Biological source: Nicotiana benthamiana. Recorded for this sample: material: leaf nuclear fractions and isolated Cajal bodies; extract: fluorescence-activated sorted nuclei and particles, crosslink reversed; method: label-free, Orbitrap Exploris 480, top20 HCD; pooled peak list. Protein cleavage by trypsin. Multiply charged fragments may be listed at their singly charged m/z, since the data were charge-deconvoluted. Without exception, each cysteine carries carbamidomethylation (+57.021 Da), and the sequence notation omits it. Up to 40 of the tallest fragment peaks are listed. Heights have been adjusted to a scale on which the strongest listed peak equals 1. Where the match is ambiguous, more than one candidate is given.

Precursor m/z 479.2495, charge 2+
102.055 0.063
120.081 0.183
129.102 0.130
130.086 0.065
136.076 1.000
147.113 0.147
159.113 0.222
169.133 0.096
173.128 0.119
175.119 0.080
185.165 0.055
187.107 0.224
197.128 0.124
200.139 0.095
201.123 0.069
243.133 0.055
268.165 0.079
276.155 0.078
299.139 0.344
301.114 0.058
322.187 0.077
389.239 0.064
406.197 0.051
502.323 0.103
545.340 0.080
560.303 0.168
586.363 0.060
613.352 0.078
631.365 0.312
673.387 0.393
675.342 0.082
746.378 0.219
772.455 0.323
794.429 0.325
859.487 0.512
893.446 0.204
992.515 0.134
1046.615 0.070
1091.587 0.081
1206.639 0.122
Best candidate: YYELLEK
Confidence in the match: very high, 99%
Other contenders: none in contention
Modifications: none
Chemical formula: C46H68N8O14
Backbone bonds with an ion: 6 of 6
Order not fixed by the main ion series: none
Identified fragments:
102.055	immonium E
129.102	y1-H2O
130.086	y1-NH3
136.076	immonium Y
147.113	y1
276.155	y2
299.139	a2
389.239	y3
406.197	internal YEL
502.323	y4
613.352	y5-H2O
631.365	y5
794.429	y6